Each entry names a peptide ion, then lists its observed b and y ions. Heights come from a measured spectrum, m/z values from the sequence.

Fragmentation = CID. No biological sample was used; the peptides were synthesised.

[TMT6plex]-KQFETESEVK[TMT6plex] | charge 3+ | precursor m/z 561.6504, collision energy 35
• pico 346.21 intens. 2 y4++
• pico 376.28 intens. 58 y1
• pico 381.72 intens. 1 b4++
• pico 432.24 intens. 4 b5++
• pico 461.26 intens. 3 y6++
• pico 475.34 intens. 57 y2
• pico 486.32 intens. 4 b2
• pico 496.77 intens. 20 b6++
• pico 525.78 intens. 3 y7++
• pico 540.28 intens. 37 b7++
• pico 604.80 intens. 99 b8++
• pico 633.39 intens. 2 b3
• pico 654.34 intens. 100 b9++
• pico 663.34 intens. 1 y9++
• pico 691.42 intens. 12 y4
• pico 762.43 intens. 5 b4
• pico 820.46 intens. 2 y5
• pico 863.48 intens. 1 b5
• pico 992.53 intens. 1 b6

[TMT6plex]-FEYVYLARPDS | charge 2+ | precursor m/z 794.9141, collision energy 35
• pico 318.13 intens. 2 y3
• pico 329.68 intens. 1 y6++
• pico 377.24 intens. 7 b1
• pico 474.23 intens. 2 y4
• pico 506.28 intens. 20 b2
• pico 545.27 intens. 1 y5
• pico 636.35 intens. 25 b8++
• pico 658.35 intens. 2 y6
• pico 669.34 intens. 6 b3
• pico 684.88 intens. 1 b9++
• pico 742.39 intens. 100 b10++
• pico 768.41 intens. 13 b4
• pico 821.42 intens. 5 y7
• pico 920.48 intens. 3 y8
• pico 931.48 intens. 8 b5
• pico 1044.56 intens. 5 b6
• pico 1083.55 intens. 7 y9
• pico 1115.60 intens. 3 b7
• pico 1212.59 intens. 4 y10

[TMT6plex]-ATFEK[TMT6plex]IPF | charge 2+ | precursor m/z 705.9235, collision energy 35
• pico 263.14 intens. 4 y2
• pico 301.21 intens. 4 b1
• pico 402.26 intens. 3 b2
• pico 518.32 intens. 67 b5++
• pico 549.32 intens. 3 b3
• pico 574.86 intens. 100 b6++
• pico 623.38 intens. 6 b7++
• pico 678.37 intens. 11 b4
• pico 733.48 intens. 6 y4
• pico 862.52 intens. 3 y5
• pico 1009.59 intens. 4 y6
• pico 1035.62 intens. 4 b5
• pico 1110.64 intens. 5 y7
• pico 1148.71 intens. 7 b6

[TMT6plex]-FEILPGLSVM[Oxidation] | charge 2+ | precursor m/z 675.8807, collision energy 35
• pico 265.12 intens. 4 y2
• pico 352.15 intens. 10 y3
• pico 619.37 intens. 86 b3
• pico 732.45 intens. 100 b4
• pico 886.52 intens. 3 b6
• pico 999.61 intens. 34 b7
• pico 1086.64 intens. 12 b8
• pico 1185.71 intens. 25 b9

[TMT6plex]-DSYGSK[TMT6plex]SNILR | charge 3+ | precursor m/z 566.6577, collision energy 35
• pico 175.12 intens. 13 y1
• pico 288.20 intens. 2 y2
• pico 345.20 intens. 19 b1
• pico 401.29 intens. 2 y3
• pico 432.23 intens. 8 b2
• pico 480.31 intens. 3 y6++
• pico 515.33 intens. 3 y4
• pico 523.83 intens. 4 y7++
• pico 548.81 intens. 20 b6++
• pico 552.34 intens. 15 y8++
• pico 592.32 intens. 7 b7++
• pico 595.29 intens. 5 b3
• pico 602.36 intens. 3 y5
• pico 633.87 intens. 11 y9++
• pico 649.34 intens. 95 b8++
• pico 652.31 intens. 5 b4
• pico 677.39 intens. 71 y10++
• pico 705.89 intens. 94 b9++
• pico 739.35 intens. 3 b5
• pico 762.43 intens. 100 b10++

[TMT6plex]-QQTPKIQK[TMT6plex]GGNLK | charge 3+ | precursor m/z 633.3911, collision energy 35
• pico 358.23 intens. 3 b1
• pico 406.75 intens. 14 b5++
• pico 423.27 intens. 8 y6++
• pico 463.29 intens. 12 b6++
• pico 486.29 intens. 12 b2
• pico 487.30 intens. 11 y7++
• pico 488.28 intens. 17 y5
• pico 527.32 intens. 1 b7++
• pico 543.85 intens. 21 y8++
• pico 607.89 intens. 21 y9++
• pico 656.42 intens. 6 y10++
• pico 684.39 intens. 31 b4
• pico 705.95 intens. 98 b8++
• pico 706.94 intens. 12 y11++
• pico 762.97 intens. 100 b10++
• pico 770.97 intens. 3 y12++
• pico 812.48 intens. 79 b5
• pico 819.99 intens. 4 b11++
• pico 845.54 intens. 14 y6
• pico 876.53 intens. 3 b12++
• pico 925.57 intens. 14 b6
• pico 973.60 intens. 11 y7
• pico 1053.63 intens. 12 b7
• pico 1086.68 intens. 8 y8
• pico 1214.78 intens. 3 y9

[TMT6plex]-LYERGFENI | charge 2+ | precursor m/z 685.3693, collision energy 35
• pico 246.14 intens. 2 y2
• pico 343.25 intens. 16 b1
• pico 375.19 intens. 2 y3
• pico 396.23 intens. 11 b4++
• pico 424.75 intens. 5 b5++
• pico 498.28 intens. 11 b6++
• pico 506.32 intens. 9 b2
• pico 522.26 intens. 14 y4
• pico 562.80 intens. 93 b7++
• pico 619.82 intens. 100 b8++
• pico 635.36 intens. 50 b3
• pico 735.38 intens. 34 y6
• pico 791.46 intens. 7 b4
• pico 848.48 intens. 16 b5
• pico 864.42 intens. 7 y7
• pico 995.55 intens. 14 b6
• pico 1027.48 intens. 30 y8
• pico 1124.59 intens. 5 b7

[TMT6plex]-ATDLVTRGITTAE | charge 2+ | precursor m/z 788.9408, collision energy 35
• pico 301.21 intens. 9 b1
• pico 374.20 intens. 2 y7++
• pico 402.26 intens. 8 b2
• pico 421.19 intens. 2 y4
• pico 474.26 intens. 1 y9++
• pico 493.80 intens. 13 b7++
• pico 517.28 intens. 100 b3
• pico 522.31 intens. 6 b8++
• pico 534.28 intens. 1 y5
• pico 578.85 intens. 12 b9++
• pico 588.32 intens. 3 y11++
• pico 629.37 intens. 15 b10++
• pico 630.37 intens. 21 b4
• pico 638.84 intens. 3 y12++
• pico 679.90 intens. 31 b11++
• pico 715.41 intens. 66 b12++
• pico 729.43 intens. 26 b5
• pico 747.40 intens. 9 y7
• pico 830.48 intens. 6 b6
• pico 848.45 intens. 15 y8
• pico 947.52 intens. 11 y9
• pico 986.58 intens. 4 b7
• pico 1043.60 intens. 4 b8
• pico 1060.60 intens. 93 y10
• pico 1156.69 intens. 7 b9
• pico 1175.63 intens. 8 y11
• pico 1257.74 intens. 2 b10
• pico 1276.67 intens. 17 y12
• pico 1358.78 intens. 1 b11

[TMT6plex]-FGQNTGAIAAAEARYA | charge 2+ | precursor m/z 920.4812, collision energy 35
• pico 377.24 intens. 6 b1
• pico 409.22 intens. 2 y3
• pico 434.26 intens. 3 b2
• pico 480.26 intens. 3 y4
• pico 532.28 intens. 1 y11++
• pico 562.32 intens. 7 b3
• pico 609.30 intens. 2 y5
• pico 676.36 intens. 12 b4
• pico 680.34 intens. 6 y6
• pico 703.85 intens. 2 y14++
• pico 732.37 intens. 4 y15++
• pico 751.37 intens. 9 y7
• pico 777.41 intens. 10 b5
• pico 794.43 intens. 4 b14++
• pico 822.41 intens. 16 y8
• pico 834.43 intens. 9 b6
• pico 875.96 intens. 100 b15++
• pico 905.47 intens. 21 b7
• pico 935.49 intens. 7 y9
• pico 1006.53 intens. 4 y10
• pico 1018.55 intens. 21 b8
• pico 1063.55 intens. 16 y11
• pico 1089.59 intens. 18 b9
• pico 1160.63 intens. 14 b10
• pico 1164.60 intens. 12 y12
• pico 1231.66 intens. 1 b11
• pico 1278.64 intens. 9 y13
• pico 1360.71 intens. 5 b12
• pico 1406.70 intens. 3 y14
• pico 1463.72 intens. 16 y15

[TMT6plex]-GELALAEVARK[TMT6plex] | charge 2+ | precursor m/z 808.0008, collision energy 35
• pico 287.19 intens. 5 b1
• pico 376.28 intens. 59 y1
• pico 416.23 intens. 54 b2
• pico 451.78 intens. 2 y6++
• pico 508.33 intens. 15 y7++
• pico 529.32 intens. 40 b3
• pico 532.38 intens. 11 y2
• pico 543.85 intens. 10 y8++
• pico 600.36 intens. 100 b4
• pico 603.41 intens. 16 y3
• pico 620.37 intens. 31 b10++
• pico 664.91 intens. 15 y10++
• pico 702.48 intens. 50 y4
• pico 713.44 intens. 55 b5
• pico 784.48 intens. 54 b6
• pico 831.52 intens. 25 y5
• pico 902.56 intens. 60 y6
• pico 913.52 intens. 67 b7
• pico 1012.59 intens. 22 b8
• pico 1015.65 intens. 51 y7
• pico 1083.62 intens. 16 b9
• pico 1086.68 intens. 41 y8
• pico 1199.77 intens. 39 y9
• pico 1239.73 intens. 40 b10
• pico 1328.81 intens. 6 y10

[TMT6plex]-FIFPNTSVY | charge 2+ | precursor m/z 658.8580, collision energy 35
• pico 281.15 intens. 20 y2
• pico 490.32 intens. 60 b2
• pico 637.39 intens. 100 b3
• pico 680.33 intens. 60 y6
• pico 827.39 intens. 60 y7
• pico 949.53 intens. 40 b6
• pico 1036.57 intens. 60 b7
• pico 1135.63 intens. 20 b8

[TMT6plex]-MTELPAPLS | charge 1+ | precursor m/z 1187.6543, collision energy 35
• pico 361.21 intens. 4 b1
• pico 462.26 intens. 8 b2
• pico 484.28 intens. 3 y5
• pico 591.30 intens. 64 b3
• pico 597.36 intens. 2 y6
• pico 704.39 intens. 100 b4
• pico 801.44 intens. 15 b5
• pico 872.47 intens. 67 b6
• pico 969.53 intens. 3 b7
• pico 1082.61 intens. 41 b8